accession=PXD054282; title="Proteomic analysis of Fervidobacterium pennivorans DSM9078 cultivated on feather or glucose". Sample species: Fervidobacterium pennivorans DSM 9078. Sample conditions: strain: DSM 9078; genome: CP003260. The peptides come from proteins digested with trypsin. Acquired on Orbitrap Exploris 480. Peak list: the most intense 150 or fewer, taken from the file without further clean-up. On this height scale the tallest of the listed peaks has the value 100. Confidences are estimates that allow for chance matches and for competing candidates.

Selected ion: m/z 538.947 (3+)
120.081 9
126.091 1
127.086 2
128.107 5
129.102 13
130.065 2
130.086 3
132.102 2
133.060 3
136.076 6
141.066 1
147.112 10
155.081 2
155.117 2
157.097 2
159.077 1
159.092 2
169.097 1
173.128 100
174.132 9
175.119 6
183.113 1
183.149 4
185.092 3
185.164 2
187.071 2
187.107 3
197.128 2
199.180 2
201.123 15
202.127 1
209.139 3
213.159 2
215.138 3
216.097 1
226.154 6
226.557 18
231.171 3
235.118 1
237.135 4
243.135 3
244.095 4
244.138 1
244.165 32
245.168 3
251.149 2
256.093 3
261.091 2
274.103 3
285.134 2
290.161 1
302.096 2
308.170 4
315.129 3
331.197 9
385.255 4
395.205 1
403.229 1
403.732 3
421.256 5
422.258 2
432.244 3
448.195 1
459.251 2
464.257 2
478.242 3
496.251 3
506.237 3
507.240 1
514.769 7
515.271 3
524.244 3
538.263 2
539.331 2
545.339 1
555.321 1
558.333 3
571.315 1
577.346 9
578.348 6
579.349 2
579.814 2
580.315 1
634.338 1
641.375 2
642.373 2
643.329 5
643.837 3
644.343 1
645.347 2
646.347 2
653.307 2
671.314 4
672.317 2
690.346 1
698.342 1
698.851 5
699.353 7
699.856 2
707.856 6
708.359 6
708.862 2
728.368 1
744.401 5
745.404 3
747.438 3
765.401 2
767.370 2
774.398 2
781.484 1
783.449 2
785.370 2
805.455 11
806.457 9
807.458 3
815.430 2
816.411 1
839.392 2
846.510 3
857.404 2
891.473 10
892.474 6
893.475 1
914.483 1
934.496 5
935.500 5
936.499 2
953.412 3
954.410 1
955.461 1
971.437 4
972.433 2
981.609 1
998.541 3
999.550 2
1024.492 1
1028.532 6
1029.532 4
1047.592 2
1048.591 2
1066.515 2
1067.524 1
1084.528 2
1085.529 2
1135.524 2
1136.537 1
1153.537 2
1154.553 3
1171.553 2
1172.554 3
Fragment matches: y1 +K at 147.112; y2 +P at 244.165; y3 +S at 331.197; y6 +WNL at 744.401; y7 +F at 891.473; y8 +H at 1028.532; y8²⁺ at 514.769; y9²⁺ +L at 571.315; y12²⁺ +EGS at 707.856; b2 +SI at 201.123; b10 at 1171.553; y1-H2O at 129.102; y1-NH3 at 130.086; y2-H2O at 226.154; y3-H2O²⁺ at 157.097; y11-H2O²⁺ at 634.338; y12-H2O²⁺ at 698.851; b2-H2O at 183.113; b10-H2O at 1153.537; a2 at 173.128; internal EG-CO at 159.077; internal SP at 185.092; internal EG at 187.071; internal IE-CO at 215.138; internal IE at 243.135; internal LH at 251.149; internal EGS-H2O at 256.093; internal EGS at 274.103; internal HF at 285.134; internal GSLH at 395.205; internal FWN at 448.195; F immonium at 120.081; W immonium at 159.092; a2 13C at 174.132; b2 13C at 202.127; y2 13C at 245.168; y8²⁺ 13C at 515.271; y12-H2O²⁺ 13C at 699.353; y12-H2O²⁺ 13C2 at 699.856; y12²⁺ 13C at 708.359; y12²⁺ 13C2 at 708.862; y6 13C at 745.404; y7 13C at 892.474; y7 13C2 at 893.475; y8 13C at 1029.532; b10 13C at 1172.554
Top hit: SIEGSLHFWNLSPK
Est. probability: 99%
Alternatives: -
Modified residues: none
Calculated monoisotopic mass: 1613.8202 Da
Intensity explained: 53%
Backbone bonds with an ion: 9 of 13
Protein: ABC-type dipeptide transport system, periplasmic component (Ferpe_1837, H9UEE5)
Organism: Fervidobacterium pennivorans
Cleavage: one end was not made by the enzyme